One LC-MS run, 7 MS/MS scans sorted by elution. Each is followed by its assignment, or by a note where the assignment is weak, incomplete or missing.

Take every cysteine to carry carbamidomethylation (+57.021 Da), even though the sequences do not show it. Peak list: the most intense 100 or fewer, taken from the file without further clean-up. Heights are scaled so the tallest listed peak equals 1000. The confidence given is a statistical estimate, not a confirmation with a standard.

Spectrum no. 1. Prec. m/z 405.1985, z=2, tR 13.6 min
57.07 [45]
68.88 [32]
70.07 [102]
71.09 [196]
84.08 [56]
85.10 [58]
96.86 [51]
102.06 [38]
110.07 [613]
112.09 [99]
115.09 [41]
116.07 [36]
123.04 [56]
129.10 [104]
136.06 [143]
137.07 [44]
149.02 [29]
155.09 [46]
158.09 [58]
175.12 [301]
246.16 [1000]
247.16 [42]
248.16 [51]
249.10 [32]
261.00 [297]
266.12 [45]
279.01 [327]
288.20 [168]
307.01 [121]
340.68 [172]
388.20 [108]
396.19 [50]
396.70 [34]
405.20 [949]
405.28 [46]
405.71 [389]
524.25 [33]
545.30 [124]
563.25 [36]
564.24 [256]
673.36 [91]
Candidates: unknown

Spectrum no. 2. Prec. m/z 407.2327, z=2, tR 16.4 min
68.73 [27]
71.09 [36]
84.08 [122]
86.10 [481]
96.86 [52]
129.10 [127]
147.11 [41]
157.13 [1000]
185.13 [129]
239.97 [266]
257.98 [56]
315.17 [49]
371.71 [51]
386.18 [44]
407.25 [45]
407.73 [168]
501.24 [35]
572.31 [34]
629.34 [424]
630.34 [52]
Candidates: {"AIGGDRPK": 0.85, "something else": 0.15}
Marked peaks:
- 157.13: a2
- 86.10: imm. L/I
- 629.34: y6
- 185.13: b2
- 129.10: y1-H2O
- 84.08: imm. K-NH3
- 630.34: y6 isotope
- 371.71: y7++
- 315.17: y6++
- 386.18: int(GGDR)
- 147.11: y1
- 572.31: y5

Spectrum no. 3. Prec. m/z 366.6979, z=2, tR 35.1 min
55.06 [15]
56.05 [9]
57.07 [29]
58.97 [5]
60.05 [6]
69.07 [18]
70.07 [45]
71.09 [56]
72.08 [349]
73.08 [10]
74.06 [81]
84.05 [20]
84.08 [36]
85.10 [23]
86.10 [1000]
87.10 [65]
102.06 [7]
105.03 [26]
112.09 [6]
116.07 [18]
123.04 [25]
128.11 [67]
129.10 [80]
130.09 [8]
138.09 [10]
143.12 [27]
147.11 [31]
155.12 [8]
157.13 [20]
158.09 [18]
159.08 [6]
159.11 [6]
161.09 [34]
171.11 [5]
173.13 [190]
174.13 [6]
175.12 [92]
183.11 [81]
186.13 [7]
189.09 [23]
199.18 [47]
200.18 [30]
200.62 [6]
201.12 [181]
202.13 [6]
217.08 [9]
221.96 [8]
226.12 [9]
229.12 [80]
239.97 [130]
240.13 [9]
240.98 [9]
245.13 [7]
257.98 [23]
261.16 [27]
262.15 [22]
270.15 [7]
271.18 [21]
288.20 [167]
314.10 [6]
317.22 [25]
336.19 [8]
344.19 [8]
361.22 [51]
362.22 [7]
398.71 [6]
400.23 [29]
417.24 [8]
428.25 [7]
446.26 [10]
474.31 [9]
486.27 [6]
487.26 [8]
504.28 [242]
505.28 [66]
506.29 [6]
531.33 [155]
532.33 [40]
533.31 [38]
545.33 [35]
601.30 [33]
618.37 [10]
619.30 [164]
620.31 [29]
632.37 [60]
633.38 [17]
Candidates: unknown

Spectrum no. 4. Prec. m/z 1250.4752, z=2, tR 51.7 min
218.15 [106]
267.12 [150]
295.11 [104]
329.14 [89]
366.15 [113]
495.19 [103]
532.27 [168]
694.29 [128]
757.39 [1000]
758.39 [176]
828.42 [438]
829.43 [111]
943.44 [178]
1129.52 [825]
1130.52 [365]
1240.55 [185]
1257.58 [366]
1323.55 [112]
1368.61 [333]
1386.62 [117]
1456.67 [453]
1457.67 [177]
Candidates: not identified

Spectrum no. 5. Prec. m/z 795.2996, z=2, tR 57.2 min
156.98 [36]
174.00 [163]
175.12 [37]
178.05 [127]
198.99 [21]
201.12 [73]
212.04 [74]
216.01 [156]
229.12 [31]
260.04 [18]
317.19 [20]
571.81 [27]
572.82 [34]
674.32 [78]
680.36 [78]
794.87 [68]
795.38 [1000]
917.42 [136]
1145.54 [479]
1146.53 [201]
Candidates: unknown

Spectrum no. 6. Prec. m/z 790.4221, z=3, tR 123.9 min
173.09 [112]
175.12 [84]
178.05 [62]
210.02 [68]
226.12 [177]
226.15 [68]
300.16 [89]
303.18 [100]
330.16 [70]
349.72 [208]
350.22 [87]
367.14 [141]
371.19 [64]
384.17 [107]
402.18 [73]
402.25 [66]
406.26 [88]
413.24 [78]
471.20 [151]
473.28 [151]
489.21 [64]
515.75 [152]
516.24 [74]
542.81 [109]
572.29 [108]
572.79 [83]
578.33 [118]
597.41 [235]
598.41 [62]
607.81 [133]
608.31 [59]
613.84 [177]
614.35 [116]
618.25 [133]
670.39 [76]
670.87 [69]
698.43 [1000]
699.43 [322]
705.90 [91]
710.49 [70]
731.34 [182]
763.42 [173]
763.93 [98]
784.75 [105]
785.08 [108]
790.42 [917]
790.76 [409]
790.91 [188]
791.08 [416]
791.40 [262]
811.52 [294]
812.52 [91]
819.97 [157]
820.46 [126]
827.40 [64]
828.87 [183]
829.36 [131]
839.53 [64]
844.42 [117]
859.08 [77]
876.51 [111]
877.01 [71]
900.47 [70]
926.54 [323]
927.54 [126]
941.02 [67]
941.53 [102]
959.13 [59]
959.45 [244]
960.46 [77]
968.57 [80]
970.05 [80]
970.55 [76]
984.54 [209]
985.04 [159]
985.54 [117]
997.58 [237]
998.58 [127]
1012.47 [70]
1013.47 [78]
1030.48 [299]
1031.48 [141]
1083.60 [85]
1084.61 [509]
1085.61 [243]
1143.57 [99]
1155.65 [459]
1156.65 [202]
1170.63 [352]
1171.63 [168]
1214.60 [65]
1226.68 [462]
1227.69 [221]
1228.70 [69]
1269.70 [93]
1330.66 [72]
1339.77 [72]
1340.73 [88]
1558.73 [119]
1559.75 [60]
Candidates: unknown
Part of the spectrum fits: TALTQAHCEACRADAPHVSDEELPVLLR [z=4] - b2 173.09, y1 175.12, y5 597.41, y6 710.49, y7 839.53, y8 968.57, y9 1083.60, y10 1170.63, y11 1269.70

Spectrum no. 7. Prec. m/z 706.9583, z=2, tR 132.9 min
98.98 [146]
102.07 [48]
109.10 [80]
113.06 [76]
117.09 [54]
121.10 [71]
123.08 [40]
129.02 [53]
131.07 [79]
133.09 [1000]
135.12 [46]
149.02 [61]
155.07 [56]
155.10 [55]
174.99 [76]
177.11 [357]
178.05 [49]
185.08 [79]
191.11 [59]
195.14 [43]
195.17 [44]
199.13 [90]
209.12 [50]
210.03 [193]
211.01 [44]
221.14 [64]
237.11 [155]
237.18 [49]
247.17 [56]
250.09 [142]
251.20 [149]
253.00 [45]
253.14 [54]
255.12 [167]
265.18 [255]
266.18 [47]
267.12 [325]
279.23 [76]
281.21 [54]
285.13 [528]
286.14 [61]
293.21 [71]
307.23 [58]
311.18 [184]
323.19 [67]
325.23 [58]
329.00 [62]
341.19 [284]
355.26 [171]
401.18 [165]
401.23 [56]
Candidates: no reliable match

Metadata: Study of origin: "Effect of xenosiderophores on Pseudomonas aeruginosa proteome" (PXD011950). The specimen is from Pseudomonas aeruginosa PAO1. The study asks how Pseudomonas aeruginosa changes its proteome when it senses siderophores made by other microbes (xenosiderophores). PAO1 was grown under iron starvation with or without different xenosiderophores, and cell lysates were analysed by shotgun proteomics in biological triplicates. Experimental condition: strain: PAO1; material: cell lysate; medium: iron-starvation medium. The enzyme used for digestion was trypsin. Analysis was carried out on Q Exactive.